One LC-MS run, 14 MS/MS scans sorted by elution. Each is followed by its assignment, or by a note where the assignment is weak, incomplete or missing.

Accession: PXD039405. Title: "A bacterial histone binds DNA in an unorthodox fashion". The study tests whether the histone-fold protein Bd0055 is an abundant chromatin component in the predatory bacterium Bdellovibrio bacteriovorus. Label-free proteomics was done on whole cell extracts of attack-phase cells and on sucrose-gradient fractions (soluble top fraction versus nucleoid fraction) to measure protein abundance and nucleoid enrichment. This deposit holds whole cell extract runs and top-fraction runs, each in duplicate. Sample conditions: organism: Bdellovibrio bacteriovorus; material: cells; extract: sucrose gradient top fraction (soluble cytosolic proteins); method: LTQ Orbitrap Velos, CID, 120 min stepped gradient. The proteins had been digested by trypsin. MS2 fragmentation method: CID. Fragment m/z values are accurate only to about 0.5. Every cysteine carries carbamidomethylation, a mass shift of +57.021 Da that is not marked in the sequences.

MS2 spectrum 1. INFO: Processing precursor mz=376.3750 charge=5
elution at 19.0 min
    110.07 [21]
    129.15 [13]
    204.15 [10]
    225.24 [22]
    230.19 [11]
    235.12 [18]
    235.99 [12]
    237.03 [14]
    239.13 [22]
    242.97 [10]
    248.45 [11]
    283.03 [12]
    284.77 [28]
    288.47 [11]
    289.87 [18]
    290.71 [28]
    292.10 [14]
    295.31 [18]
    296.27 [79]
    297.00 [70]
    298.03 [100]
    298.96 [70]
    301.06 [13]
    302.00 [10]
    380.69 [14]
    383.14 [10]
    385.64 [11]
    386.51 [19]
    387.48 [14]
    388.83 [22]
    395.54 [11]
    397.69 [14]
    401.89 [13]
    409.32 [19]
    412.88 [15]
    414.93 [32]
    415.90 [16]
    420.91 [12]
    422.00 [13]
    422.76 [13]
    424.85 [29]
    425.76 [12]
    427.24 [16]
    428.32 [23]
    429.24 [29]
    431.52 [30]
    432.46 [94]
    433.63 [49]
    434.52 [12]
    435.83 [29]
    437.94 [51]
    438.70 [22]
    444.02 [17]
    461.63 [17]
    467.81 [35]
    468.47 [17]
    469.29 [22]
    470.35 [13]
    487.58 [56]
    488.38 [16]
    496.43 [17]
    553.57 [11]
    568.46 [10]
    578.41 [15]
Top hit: no peptide assigned

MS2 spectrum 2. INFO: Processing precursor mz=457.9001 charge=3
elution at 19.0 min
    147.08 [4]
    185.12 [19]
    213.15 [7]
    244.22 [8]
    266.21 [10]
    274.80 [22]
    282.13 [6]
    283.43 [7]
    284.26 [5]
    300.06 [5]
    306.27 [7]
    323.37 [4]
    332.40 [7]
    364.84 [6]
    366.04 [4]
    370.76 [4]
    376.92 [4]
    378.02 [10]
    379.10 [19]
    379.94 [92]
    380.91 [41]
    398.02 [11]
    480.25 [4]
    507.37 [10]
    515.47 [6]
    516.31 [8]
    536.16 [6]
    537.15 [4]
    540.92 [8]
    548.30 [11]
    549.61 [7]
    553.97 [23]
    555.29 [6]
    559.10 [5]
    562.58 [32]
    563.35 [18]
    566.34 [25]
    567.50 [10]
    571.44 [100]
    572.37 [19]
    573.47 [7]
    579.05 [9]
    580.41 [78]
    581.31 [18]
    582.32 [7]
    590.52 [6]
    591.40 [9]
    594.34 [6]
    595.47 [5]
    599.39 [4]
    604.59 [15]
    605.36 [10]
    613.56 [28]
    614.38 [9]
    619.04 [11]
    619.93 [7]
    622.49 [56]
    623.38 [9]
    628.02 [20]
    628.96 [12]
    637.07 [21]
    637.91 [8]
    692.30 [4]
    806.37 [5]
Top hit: unidentified

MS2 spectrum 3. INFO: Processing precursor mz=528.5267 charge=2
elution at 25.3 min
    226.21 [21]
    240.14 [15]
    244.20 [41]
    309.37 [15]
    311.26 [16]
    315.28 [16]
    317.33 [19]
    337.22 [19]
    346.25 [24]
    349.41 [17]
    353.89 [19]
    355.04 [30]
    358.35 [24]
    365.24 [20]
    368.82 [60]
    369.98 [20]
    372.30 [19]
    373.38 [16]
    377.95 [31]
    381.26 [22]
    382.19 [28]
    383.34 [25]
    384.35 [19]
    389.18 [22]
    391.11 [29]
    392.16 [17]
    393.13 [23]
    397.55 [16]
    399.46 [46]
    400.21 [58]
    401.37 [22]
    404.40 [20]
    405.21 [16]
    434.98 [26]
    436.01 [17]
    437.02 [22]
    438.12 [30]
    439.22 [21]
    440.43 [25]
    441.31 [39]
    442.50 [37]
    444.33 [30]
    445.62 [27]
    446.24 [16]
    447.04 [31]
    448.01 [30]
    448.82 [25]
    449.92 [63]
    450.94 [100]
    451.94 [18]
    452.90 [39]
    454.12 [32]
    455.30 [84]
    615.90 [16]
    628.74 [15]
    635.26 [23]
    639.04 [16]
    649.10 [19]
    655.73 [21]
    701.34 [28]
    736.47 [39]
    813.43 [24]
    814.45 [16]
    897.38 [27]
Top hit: unassigned

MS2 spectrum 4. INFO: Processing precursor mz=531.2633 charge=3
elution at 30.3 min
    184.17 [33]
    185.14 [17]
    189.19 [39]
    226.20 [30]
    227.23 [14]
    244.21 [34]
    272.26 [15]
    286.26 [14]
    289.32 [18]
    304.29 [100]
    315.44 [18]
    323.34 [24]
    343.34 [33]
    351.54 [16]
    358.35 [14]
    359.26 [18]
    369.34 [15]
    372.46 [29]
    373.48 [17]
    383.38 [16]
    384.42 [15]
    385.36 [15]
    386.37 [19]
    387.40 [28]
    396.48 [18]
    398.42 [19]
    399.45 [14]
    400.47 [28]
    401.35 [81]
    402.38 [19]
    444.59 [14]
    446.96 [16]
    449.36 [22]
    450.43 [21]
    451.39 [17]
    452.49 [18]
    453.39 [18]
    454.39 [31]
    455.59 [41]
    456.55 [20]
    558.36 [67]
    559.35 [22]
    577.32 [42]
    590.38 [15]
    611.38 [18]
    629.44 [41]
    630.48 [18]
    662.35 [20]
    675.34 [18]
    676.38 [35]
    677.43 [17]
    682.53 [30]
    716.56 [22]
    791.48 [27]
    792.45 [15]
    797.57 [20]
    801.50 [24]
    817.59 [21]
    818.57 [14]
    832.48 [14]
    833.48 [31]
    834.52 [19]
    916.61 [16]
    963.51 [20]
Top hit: unknown

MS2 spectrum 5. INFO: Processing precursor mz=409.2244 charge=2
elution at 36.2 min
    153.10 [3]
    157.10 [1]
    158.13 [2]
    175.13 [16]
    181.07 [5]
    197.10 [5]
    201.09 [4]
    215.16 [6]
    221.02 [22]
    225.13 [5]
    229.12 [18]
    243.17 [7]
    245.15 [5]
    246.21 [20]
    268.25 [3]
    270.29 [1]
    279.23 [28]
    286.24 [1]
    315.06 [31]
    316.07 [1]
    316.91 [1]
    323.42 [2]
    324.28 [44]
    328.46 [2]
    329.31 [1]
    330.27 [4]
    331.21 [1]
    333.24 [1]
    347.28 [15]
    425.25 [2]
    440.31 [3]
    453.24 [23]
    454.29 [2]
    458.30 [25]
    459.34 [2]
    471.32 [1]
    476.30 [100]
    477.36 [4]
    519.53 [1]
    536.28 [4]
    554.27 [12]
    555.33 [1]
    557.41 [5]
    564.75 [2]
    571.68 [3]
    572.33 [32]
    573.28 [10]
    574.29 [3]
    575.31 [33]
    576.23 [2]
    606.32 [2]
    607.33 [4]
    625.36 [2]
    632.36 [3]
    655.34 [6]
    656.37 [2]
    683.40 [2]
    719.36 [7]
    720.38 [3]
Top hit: EIVETAR
Match confidence: strong
Alternative assignments: n/a
Explained intensity: 75% | Backbone bonds with an ion: 5 of 6
Matched peaks:
* 158.13 = y1-NH3
* 175.13 = y1
* 215.16 = a2
* 225.13 = b2-H2O
* 229.12 = y2-NH3
* 243.17 = b2
* 246.21 = y2
* 279.23 = y5-H2O++
* 324.28 = b3-H2O
* 330.27 = y3-NH3
* 347.28 = y3
* 453.24 = b4-H2O
* 454.29 = b4-H2O iso1
* 458.30 = y4-H2O
* 476.30 = y4
* 477.36 = y4 iso1
* 554.27 = b5-H2O
* 555.33 = b5-H2O iso1
* 557.41 = y5-H2O
* 572.33 = b5
* 573.28 = b5 iso1
* 575.31 = y5
* 576.23 = y5 iso1
* 625.36 = b6-H2O

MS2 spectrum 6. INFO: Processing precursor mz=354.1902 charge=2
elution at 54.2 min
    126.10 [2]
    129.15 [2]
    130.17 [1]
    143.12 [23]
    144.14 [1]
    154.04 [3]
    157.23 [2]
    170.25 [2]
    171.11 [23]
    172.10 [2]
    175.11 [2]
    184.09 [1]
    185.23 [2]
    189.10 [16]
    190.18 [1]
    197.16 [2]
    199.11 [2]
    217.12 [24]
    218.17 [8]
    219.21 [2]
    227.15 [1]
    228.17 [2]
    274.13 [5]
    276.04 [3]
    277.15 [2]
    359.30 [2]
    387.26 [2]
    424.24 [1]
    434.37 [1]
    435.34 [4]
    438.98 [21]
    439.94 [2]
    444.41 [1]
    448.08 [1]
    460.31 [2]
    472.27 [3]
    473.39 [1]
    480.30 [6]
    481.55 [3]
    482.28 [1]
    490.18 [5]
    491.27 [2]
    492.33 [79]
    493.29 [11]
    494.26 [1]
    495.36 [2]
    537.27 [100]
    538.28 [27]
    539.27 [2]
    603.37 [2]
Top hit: unknown

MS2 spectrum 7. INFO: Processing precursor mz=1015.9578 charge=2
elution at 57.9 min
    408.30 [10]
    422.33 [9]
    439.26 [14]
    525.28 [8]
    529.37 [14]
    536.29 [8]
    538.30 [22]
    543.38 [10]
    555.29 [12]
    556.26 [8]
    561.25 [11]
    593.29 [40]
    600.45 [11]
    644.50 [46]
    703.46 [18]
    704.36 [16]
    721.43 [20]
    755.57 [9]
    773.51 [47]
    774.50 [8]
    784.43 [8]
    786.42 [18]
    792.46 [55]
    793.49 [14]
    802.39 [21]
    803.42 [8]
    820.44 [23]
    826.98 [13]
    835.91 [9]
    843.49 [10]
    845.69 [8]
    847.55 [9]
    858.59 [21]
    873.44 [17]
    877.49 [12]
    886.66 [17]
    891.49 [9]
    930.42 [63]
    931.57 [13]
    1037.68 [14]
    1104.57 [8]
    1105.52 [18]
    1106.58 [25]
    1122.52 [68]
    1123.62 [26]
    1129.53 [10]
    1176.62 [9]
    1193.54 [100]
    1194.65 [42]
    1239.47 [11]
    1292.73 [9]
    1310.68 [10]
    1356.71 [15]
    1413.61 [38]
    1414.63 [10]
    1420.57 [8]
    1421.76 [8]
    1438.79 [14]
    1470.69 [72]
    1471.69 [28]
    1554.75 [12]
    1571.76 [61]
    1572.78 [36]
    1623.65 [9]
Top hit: (ac)-MSFNAKDM(ox)TQGGQIASMR
Match confidence: very weak
Alternative assignments: n/a
Matched peaks:
* 408.30 = b3
* 593.29 = b5
* 703.46 = b6-H2O
* 721.43 = b6
* 755.57 = y14++
* 784.43 = b14++
* 802.39 = y8-NH3
* 803.42 = y8-NH3 iso1
* 930.42 = y9-NH3
* 931.57 = y9-NH3 iso1
* 1310.68 = y12
* 1438.79 = y13
* 1623.65 = y15

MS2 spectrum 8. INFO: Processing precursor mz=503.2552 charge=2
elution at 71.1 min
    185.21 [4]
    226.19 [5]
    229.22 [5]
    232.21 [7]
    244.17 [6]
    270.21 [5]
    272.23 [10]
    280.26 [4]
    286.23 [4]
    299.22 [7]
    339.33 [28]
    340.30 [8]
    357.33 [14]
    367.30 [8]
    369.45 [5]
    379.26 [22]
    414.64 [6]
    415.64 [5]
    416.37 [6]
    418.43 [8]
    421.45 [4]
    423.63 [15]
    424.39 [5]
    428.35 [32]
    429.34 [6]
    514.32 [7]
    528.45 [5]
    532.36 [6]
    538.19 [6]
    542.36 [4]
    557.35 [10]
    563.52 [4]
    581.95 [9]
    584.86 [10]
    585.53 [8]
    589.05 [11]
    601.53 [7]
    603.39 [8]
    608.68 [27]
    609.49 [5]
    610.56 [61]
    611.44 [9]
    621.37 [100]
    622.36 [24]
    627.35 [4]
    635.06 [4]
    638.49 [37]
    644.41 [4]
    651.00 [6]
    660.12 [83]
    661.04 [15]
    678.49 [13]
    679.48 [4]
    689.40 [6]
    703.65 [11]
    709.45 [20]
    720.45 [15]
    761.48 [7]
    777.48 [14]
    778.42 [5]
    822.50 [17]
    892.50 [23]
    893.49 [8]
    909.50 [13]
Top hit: not identified

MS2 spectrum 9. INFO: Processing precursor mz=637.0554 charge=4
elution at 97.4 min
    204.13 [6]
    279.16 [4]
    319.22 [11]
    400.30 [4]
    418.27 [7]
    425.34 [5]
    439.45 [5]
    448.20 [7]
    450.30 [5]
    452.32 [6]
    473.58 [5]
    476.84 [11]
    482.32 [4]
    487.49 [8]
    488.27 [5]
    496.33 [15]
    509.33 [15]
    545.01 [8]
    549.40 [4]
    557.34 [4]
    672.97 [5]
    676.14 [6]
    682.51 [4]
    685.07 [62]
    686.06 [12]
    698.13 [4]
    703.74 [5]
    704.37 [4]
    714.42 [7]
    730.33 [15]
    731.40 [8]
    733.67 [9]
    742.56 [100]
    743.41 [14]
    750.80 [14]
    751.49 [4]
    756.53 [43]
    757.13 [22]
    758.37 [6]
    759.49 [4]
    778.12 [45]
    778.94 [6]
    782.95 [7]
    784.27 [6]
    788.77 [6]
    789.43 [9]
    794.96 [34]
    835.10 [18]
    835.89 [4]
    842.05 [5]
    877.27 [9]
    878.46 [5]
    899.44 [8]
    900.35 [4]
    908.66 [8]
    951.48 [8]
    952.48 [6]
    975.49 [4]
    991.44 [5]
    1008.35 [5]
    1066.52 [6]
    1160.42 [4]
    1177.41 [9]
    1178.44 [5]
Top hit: unknown

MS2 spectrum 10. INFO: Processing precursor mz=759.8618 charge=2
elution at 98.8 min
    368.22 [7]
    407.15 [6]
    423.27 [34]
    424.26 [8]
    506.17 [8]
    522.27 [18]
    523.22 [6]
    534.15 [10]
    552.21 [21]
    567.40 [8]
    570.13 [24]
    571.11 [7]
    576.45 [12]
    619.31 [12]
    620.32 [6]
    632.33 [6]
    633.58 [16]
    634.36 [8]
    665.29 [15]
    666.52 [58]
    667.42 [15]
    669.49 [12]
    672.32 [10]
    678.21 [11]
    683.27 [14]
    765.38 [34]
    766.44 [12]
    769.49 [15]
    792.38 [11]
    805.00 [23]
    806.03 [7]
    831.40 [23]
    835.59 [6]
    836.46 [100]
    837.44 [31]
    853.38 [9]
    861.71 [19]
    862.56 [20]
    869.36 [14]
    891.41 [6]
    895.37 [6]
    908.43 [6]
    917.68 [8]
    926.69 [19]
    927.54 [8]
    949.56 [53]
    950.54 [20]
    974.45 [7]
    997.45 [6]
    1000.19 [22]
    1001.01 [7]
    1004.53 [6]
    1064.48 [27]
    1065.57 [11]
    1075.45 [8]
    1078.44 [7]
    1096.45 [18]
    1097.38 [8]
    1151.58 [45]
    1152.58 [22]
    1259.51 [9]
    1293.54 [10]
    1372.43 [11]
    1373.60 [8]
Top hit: FGEGMAENLFTFR
Match confidence: weak
Alternative assignments: n/a
Matched peaks:
* 423.27 = y3
* 424.26 = y3 iso1
* 522.27 = b5
* 523.22 = b5 iso1
* 570.13 = y4
* 571.11 = y4 iso1
* 666.52 = y5-NH3
* 667.42 = y5-NH3 iso1
* 683.27 = y5
* 836.46 = b8
* 837.44 = b8 iso1
* 908.43 = y7-H2O
* 926.69 = y7
* 927.54 = y7 iso1
* 949.56 = b9
* 950.54 = b9 iso1
* 997.45 = y8
* 1078.44 = b10-H2O
* 1096.45 = b10
* 1097.38 = b10 iso1

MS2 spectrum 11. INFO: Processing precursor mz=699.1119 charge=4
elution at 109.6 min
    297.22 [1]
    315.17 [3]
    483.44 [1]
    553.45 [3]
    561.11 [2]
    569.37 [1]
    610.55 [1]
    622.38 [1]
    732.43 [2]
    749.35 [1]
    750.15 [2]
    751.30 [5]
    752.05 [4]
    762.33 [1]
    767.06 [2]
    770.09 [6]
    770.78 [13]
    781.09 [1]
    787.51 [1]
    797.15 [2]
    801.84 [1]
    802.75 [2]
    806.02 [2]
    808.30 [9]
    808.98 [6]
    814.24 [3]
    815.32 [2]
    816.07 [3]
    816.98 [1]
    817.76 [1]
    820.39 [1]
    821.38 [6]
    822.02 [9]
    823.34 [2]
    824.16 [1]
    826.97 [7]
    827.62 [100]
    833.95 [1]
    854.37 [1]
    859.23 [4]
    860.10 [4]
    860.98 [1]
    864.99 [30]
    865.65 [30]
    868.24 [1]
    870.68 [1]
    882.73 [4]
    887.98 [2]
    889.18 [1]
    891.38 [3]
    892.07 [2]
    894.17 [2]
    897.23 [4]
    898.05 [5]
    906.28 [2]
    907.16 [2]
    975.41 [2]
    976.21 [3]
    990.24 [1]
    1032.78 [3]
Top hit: (ac)-M(ox)SQRLFILFTSSALLLSGCASGTFK
Match confidence: weak
Alternative assignments: n/a
Matched peaks:
* 770.78 = b13++
* 821.38 = b6
* 827.62 = b14++
* 864.99 = y17-H2O++

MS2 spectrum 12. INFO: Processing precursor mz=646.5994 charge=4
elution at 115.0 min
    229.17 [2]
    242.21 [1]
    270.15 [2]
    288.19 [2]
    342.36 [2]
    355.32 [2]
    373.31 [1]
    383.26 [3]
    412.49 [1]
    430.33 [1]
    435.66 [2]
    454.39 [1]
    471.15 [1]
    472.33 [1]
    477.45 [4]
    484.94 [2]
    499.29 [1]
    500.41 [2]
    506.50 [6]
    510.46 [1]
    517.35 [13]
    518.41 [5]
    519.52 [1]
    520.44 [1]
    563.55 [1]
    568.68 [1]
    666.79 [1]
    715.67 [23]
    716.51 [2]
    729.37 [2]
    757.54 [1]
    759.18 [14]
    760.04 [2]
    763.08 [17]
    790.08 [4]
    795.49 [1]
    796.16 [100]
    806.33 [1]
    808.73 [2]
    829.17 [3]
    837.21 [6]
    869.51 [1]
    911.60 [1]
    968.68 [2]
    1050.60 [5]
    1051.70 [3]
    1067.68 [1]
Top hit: VVVGDRVSVGVSPYDPSHGLIQFR
Match confidence: strong
Alternative assignments: n/a
Explained intensity: 71% | Backbone bonds with an ion: 7 of 23
Matched peaks:
* 355.32 = b4
* 477.45 = y12+++
* 484.94 = b10++
* 506.50 = y13+++
* 715.67 = y12++
* 759.18 = y13++
* 763.08 = y21+++
* 796.16 = y22+++
* 837.21 = y15++
* 1050.60 = b11-NH3
* 1051.70 = b11-NH3 iso1

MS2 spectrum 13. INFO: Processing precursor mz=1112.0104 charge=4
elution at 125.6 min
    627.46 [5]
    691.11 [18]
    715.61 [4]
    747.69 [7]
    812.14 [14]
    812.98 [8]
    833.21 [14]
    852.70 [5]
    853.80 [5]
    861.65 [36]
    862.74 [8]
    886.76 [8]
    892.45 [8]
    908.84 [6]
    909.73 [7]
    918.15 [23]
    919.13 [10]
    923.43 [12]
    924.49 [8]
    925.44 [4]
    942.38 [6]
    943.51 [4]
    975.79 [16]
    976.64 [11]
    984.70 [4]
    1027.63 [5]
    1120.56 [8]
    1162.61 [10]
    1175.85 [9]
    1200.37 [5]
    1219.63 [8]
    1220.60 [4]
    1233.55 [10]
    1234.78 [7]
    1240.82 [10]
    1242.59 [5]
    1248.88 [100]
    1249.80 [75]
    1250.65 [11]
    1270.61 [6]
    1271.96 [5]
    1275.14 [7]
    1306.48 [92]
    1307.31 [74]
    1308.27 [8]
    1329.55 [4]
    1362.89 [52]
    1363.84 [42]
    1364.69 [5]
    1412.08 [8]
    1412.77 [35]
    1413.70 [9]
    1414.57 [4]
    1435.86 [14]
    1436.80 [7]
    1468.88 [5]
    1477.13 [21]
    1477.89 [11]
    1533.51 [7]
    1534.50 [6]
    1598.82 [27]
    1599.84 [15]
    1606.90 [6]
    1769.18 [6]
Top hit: M(ox)ANDFRGDPAAAM(ox)LEVLDPEQNNNFQDHYLELEYDLSK
Match confidence: strong
Alternative assignments: n/a
Explained intensity: 45% | Backbone bonds with an ion: 9 of 37
Matched peaks:
* 691.11 = b13++
* 812.14 = b15++
* 833.21 = y20+++
* 861.65 = b16++
* 918.15 = b17++
* 923.43 = b8
* 924.49 = b8 iso1
* 975.79 = b18++
* 1162.61 = b11
* 1233.55 = b12
* 1248.88 = y20++
* 1306.48 = y21++
* 1362.89 = y22++
* 1412.08 = y23++
* 1477.13 = y24++
* 1533.51 = y25++
* 1606.90 = y26++

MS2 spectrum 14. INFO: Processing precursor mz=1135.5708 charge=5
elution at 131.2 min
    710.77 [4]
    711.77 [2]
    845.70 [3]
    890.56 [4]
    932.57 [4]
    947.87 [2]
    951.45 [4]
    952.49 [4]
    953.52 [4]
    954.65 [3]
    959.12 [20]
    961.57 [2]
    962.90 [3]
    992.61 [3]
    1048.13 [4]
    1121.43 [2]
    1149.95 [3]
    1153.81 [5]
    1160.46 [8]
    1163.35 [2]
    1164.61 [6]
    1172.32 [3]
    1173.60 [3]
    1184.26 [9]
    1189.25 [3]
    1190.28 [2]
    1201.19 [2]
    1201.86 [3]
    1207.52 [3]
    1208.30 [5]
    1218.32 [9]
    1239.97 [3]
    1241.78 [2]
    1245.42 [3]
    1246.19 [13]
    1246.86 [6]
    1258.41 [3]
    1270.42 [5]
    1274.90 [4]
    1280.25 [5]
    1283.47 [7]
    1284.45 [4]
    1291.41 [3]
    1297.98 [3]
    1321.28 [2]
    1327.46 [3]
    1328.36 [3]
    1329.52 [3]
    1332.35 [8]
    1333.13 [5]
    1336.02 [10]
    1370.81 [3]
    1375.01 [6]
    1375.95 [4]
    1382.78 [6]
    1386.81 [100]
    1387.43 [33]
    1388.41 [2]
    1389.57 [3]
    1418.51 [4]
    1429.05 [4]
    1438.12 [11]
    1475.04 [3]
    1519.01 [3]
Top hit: not identified